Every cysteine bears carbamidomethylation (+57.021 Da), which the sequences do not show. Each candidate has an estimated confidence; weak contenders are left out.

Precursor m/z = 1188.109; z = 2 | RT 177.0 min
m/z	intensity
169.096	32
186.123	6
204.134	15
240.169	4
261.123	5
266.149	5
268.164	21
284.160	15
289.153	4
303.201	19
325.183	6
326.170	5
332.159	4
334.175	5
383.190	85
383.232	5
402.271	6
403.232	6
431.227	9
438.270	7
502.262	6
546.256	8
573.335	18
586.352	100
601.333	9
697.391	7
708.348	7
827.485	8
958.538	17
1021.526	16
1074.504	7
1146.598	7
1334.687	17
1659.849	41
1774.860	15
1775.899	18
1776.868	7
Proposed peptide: GIYPAVDPLDSTSTMLQPSVVGK (99%)
Calculated mass: 2374.2090 Da
Backbone bonds with an ion: 13 of 22
Order not fixed by the main ion series: G1-Y3, P8-D10, S11-T12, S13-T14, L16-Q17, P18-S19, G22-K23
Peaks accounted for: internal PA = 169.096 | y2-H2O = 186.123 | y2 = 204.134 | internal YP = 261.123 | internal PSV-H2O = 266.149 | internal PAV = 268.164 | internal PSV = 284.160 | y3 = 303.201 | internal DPL = 326.170 | internal YPA = 332.159 | b3 = 334.175 | internal PAVD = 383.190 | y4 = 402.271 | a4 = 403.232 | b4 = 431.227 | b5 = 502.262 | a6 = 573.335 | y6 = 586.352 | b6 = 601.333 | y7-NH3 = 697.391 | y8 = 827.485 | y9 = 958.538 | y20++ = 1021.526 | y11 = 1146.598 | y13 = 1334.687 | y16 = 1659.849 | y17 = 1774.860

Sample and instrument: The sample: organism: Trichodesmium; material: colonies of mixed morphology; setting: open ocean surface, subtropical Atlantic; extract: SDS protein extract, tryptic digest. The sample was digested using trypsin. The mass spectrometer used for acquisition was Q Exactive HF.